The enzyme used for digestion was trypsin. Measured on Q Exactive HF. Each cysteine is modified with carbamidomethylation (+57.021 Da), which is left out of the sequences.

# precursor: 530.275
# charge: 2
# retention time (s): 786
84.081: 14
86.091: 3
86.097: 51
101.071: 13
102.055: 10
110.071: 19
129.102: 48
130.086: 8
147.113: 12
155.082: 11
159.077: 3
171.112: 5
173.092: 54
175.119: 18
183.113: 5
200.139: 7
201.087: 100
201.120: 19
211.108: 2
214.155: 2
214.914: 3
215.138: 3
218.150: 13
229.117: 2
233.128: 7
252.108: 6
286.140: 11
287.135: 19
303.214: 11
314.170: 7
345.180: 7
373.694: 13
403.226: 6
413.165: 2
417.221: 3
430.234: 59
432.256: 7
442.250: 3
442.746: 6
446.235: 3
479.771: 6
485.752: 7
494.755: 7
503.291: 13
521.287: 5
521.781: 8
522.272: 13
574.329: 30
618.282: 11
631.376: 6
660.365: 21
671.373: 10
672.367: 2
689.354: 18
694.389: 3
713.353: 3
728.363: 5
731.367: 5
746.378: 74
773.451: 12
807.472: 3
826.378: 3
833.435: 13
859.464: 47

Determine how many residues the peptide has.
The peptide has 10 residues.

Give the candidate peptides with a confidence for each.
AELGDAAERK
Certainty: 99%

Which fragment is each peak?
84.081 → Imm-K-NH3
86.097 → Imm-L/I
102.055 → Imm-E
129.102 → y1-H2O
130.086 → y1-NH3
147.113 → y1
171.112 → int(LG)
173.092 → a2
201.087 → b2
286.140 → int(LGD)
303.214 → y2
314.170 → b3
345.180 → y6²⁺
373.694 → y7²⁺
430.234 → y8²⁺
432.256 → y3
485.752 → y9-H2O²⁺
494.755 → y9²⁺
503.291 → y4
574.329 → y5
689.354 → y6
728.363 → y7-H2O
746.378 → y7
859.464 → y8

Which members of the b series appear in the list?
b2 and b3.

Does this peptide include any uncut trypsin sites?
The sequence shows 1: after R9.